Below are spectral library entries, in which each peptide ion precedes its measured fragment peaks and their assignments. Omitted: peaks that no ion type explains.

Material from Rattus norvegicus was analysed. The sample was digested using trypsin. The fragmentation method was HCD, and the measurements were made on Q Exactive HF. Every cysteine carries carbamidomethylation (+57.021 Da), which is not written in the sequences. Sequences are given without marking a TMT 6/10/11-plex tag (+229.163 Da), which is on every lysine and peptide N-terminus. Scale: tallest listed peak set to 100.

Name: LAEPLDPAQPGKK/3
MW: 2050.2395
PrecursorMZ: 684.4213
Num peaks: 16
101.071 10 imm Q
230.171 86 intact tag
297.156 9 internal PAQ
326.169 9 internal PLD
343.254 16 b1
376.276 52 y1
414.292 12 b2
444.311 20 y4 2+
499.818 8 y5-NH3 2+
543.335 35 b3
592.384 100 y7 2+
753.474 8 b5
754.962 16 y10 2+
868.500 67 b6
887.616 30 y4
1183.762 7 y7
Confidence: 99%

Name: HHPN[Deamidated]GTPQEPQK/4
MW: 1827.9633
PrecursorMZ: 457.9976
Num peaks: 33
101.071 14 imm Q
102.055 37 imm E
110.072 26 imm H
198.124 9 internal PQ-CO
226.119 44 internal PQ
230.170 36 intact tag
258.110 5 internal QE
270.108 6 internal PN[Deamidated]G
292.685 13 y3-NH3 2+
301.198 77 y3 2+
327.169 5 internal TPQ
355.161 17 internal PQE
358.689 12 b4 2+
367.229 29 b1
371.158 11 internal PN[Deamidated]GT
376.276 100 y1
387.198 15 b5 2+
428.717 72 b6-H2O 2+
437.723 77 b6 2+
476.296 11 a2
477.242 5 b7-H2O 2+
486.249 5 b7 2+
487.309 37 y2-NH3
504.285 42 b2
504.342 38 y2
550.277 25 b8 2+
601.388 100 y3
614.803 6 b9 2+
712.421 11 y4-H2O
716.371 9 b4
846.441 5 a6
856.432 15 b6-H2O
874.443 21 b6
Confidence: 95%

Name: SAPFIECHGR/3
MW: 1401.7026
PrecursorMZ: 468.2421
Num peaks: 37
102.056 13 imm E
110.072 14 imm H
112.087 3 imm R-NH3
120.081 6 imm F
133.043 6 imm C(cam)
158.092 3 y1-NH3
175.120 13 y1
185.104 4 y3 2+
195.089 2 internal HG
217.134 2 internal PF-CO
230.170 5 intact tag
232.141 16 y2
245.129 3 internal PF
256.604 2 y4-NH3 2+
265.118 4 y4 2+
298.098 3 internal CH
317.201 8 b1
320.635 6 y5-H2O 2+
329.638 3 y5 2+
352.173 5 y3-NH3
360.244 7 a2
369.200 18 y3
388.239 100 b2
427.143 3 internal ECH
485.293 8 b3
512.206 5 y4-NH3
529.231 39 y4
604.365 24 a4
632.362 88 b4
640.264 11 y5-H2O
641.255 8 y5-NH3
658.275 63 y5
717.448 6 a5
745.443 13 b5
771.358 21 y6
874.486 6 b6
918.419 4 y7
Confidence: 90%

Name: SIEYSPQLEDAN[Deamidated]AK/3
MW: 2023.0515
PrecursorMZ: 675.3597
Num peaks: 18
101.071 8 imm Q
102.056 44 imm E
136.076 12 imm Y
230.171 40 intact tag
376.276 66 y1
430.287 10 b2
447.314 69 y2
559.329 28 b3
562.340 66 y3
583.272 10 internal PQLED
633.377 33 y4
722.395 36 b4
748.406 28 y5
791.412 21 b5-H2O
809.426 100 b5
877.450 18 y6
990.533 8 y7
1034.537 34 b7
Confidence: 99%

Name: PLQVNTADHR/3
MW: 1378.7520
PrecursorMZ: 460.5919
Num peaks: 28
101.072 29 imm Q
110.072 31 imm H
112.087 4 imm R-NH3
156.593 4 y2 2+
158.093 7 y1-NH3
175.119 52 y1
214.119 5 internal VN
216.098 3 internal NT
230.170 26 intact tag
295.153 3 y2-NH3
312.178 100 y2
327.225 7 b1
348.661 5 y6-NH3 2+
412.313 12 a2
427.204 11 y3
440.308 75 b2
498.244 15 y4
540.373 9 a3
568.367 88 b3
599.289 23 y5
639.436 3 a4
667.440 21 b4
695.320 7 y6-H2O
696.311 15 y6-NH3
713.335 25 y6
781.477 7 b5
795.383 8 y7-NH3
812.403 9 y7
Confidence: 99%